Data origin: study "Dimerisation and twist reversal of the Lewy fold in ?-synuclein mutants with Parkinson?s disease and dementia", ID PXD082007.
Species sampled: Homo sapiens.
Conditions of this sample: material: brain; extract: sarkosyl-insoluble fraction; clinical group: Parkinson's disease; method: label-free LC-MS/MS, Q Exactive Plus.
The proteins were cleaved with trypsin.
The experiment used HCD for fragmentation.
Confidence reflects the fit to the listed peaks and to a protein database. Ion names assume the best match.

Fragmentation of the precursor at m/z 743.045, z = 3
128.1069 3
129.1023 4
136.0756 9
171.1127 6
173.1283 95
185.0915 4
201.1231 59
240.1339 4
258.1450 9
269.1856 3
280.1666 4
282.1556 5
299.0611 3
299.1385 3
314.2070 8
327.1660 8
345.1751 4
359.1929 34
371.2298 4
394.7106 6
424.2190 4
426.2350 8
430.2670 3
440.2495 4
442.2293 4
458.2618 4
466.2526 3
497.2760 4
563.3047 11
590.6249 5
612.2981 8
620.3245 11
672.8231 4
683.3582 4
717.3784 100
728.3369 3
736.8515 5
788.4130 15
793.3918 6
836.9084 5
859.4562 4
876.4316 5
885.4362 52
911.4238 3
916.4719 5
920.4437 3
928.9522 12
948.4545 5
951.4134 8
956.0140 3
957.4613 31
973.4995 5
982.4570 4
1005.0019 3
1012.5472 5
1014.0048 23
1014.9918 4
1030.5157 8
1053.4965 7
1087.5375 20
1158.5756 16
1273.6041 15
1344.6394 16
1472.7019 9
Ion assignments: internal-IG (171.1127), a2 (173.1283), internal-SP (185.0915), b2 (201.1231), internal-AAP (240.1339), internal-IGS (258.1450), y5²⁺ (282.1556), b3 (314.2070), y7²⁺ (359.1929), b4 (371.2298), y8²⁺ (394.7106), internal-PSLQ (426.2350), a5 (430.2670), b5-H2O (440.2495), b5 (458.2618), y4 (466.2526), y5 (563.3047), internal-PSLQAD (612.2981), y6 (620.3245), y16²⁺ (672.8231), y7 (717.3784), y17-NH3²⁺ (728.3369), y17²⁺ (736.8515), y8 (788.4130), y18²⁺ (793.3918), y19²⁺ (836.9084), y9 (859.4562), y20-H2O²⁺ (876.4316), y20²⁺ (885.4362), y10 (916.4719), y21-NH3²⁺ (920.4437), y21²⁺ (928.9522), y22-H2O²⁺ (948.4545), y22²⁺ (957.4613), y11 (973.4995), y23-H2O²⁺ (1005.0019), y23²⁺ (1014.0048), y12 (1030.5157), y13 (1087.5375), y14 (1158.5756), y15 (1273.6041), y16 (1344.6394), y17 (1472.7019)
Best candidate: SIIGSPSLQADAGGGGAAPGPPRHG (0.99)
Bonds covered: 20 of 24 | Order not fixed by the main ion series: S1-I2, P22-G25